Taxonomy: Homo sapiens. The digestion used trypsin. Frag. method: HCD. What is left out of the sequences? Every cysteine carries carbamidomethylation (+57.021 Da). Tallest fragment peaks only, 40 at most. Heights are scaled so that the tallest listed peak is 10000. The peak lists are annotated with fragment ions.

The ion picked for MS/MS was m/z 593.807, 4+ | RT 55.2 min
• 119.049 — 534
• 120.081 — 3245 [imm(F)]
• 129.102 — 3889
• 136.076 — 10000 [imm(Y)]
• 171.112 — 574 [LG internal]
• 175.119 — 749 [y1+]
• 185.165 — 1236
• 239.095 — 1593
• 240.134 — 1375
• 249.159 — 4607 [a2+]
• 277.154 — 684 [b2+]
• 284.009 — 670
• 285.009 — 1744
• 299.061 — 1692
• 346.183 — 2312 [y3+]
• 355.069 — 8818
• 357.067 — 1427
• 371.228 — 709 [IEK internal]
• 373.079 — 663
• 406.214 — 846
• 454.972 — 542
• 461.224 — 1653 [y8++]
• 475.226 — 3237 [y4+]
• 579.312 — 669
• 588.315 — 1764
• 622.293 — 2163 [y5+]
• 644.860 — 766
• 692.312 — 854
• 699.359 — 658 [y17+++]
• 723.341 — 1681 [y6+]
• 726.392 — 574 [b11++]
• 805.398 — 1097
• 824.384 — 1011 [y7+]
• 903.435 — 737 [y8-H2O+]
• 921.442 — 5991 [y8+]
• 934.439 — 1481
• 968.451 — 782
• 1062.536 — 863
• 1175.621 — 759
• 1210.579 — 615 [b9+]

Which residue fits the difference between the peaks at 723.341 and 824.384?
Difference 101.043, in line with threonine (T) (residue mass 101.048).

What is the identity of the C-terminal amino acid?
Arginine [R].

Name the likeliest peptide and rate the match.
YLGRWYEIEKIPTTFENGR (prob. 0.99)